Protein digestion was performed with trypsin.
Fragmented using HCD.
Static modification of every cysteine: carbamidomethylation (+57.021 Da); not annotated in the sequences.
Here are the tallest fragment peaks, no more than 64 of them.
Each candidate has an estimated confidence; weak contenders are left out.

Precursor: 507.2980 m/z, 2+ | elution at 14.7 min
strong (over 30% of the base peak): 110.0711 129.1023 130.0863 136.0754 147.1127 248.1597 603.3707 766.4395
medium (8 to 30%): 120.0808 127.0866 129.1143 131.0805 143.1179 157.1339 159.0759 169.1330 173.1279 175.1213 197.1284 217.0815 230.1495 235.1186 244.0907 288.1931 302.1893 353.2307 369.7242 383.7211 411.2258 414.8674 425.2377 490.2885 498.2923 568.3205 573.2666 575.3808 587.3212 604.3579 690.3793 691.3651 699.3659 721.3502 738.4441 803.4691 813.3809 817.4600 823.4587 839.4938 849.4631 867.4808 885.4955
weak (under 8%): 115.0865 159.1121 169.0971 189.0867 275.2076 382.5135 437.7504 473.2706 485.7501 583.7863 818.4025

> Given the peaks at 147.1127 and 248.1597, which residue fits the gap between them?
The residue mass of threonine (T) is 101.0477, which matches the gap of 101.0470.

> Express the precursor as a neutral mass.
1012.581 Da, obtained as 2 × (m/z − 1.00728).

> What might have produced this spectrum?
PVRHLYTK
How sure: near certain, 99%
Close rivals: none found

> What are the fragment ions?
- 129.10: y1-H2O
- 147.11: y1
- 136.08: immonium Y
- 603.37: b5
- 766.44: b6
- 248.16: y2
- 110.07: immonium H
- 130.09: y1-NH3
- 738.44: a6
- 383.72: b6 2+
- 425.24: b7-H2O 2+
- 498.29: p-H2O 2+
- 169.13: a2
- 411.23: y3
- 490.29: b4
- 575.38: a5
- 849.46: b7-H2O
- 197.13: b2
- 302.19: b5 2+
- 867.48: b7
- 353.23: b3
- 230.15: y2-H2O
- 129.11: immonium R
- 817.46: y6

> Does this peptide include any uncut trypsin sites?
The peptide has 1, after R3.

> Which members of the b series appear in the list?
b2, b3, b4, b5, b6 and b7.

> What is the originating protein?
Heterogeneous nuclear ribonucleoprotein U (HNRNPU, Q00839, Homo sapiens), residues 345 to 352; the same sequence is also encoded elsewhere (other genes: 1).